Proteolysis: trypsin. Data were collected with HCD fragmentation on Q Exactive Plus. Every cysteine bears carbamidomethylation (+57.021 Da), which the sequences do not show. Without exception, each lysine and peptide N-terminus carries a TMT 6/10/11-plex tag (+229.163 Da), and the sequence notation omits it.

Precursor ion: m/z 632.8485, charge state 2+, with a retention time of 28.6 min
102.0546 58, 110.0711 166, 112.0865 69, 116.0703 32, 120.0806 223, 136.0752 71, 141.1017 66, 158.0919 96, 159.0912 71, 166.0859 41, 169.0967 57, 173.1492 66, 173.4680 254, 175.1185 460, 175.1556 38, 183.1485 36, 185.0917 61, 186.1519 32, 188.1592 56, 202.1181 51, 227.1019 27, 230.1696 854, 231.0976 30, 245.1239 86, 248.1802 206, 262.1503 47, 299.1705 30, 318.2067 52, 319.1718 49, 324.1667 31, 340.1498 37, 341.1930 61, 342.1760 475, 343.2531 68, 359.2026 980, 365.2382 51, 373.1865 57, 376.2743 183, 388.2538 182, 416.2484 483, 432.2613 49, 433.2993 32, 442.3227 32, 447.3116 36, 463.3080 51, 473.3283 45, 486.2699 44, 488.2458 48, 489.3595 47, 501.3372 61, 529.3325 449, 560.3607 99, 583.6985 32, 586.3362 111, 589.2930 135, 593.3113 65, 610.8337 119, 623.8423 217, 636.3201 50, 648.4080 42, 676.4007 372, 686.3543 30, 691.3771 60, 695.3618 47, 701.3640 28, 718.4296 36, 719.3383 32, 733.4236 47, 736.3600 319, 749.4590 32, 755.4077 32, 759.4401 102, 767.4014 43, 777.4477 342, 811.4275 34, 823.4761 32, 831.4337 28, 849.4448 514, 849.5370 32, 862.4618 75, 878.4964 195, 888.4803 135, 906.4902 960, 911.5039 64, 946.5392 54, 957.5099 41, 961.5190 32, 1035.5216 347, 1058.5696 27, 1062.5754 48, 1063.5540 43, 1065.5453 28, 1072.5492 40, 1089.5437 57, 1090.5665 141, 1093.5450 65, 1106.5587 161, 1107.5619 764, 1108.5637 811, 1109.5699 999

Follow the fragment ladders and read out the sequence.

The uncharged mass of the precursor at m/z 632.8485 (2+) is 1263.682 Da.

In the y series, reading runs from the C-terminus and begins at water plus a proton (19.018):
y1 175.1185: +156.1007 = R
y2 262.1503: +87.0318 = S
y3 359.2026: +97.0523 = P
y4 488.2458: +129.0432 = E
y5 589.2930: +101.0472 = T
y6 736.3600: +147.0670 = F
y7 849.4448: +113.0848 = L/I
The whole peptide (MH+) lies 415.24 above the last y ion, matching W with the terminal +229.16

Stepping through the b ions from the N-terminus, beginning from a proton (1.007):
b1 416.2484: +415.2411 = W with the terminal +229.16
b2 529.3325: +113.0841 = L/I
b3 676.4007: +147.0682 = F
b4 777.4477: +101.0470 = T
b5 906.4902: +129.0425 = E
b7 1090.5665: +184.0763 = a gap, perhaps P + S
Whole peptide (MH+, less water) minus the last b ion: 156.11 = R

Peptide matched to the spectrum: WLFTEPSR, computed mass 1263.681 Da. The steps do not tell L from I, so the letters chosen there are not shown by the ladders.

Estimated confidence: confident
Fragment ions:
y1 175.1185
y2 262.1503
y3 359.2026
y4 488.2458
y5 589.2930
y6 736.3600
y7 849.4448
b1 416.2484
b2 529.3325
b3 676.4007
b4 777.4477
b5 906.4902
b7 1090.5665
y1-NH3 158.0919
y2-NH3 245.1239
y3-H2O 341.1930
y3-NH3 342.1760
y6-NH3 719.3383
y7-H2O 831.4337
b4-H2O 759.4401
b5-H2O 888.4803
a1 388.2538
a2 501.3372
a3 648.4080
a5 878.4964
a7 1062.5754
parent-H2O^2+ 623.8423
internal PS 185.0917
internal EP 227.1019
internal TE 231.0976
E immonium 102.0546
R-NH3 immonium 112.0865
F immonium 120.0806
W immonium 159.0912
whole tag 230.1696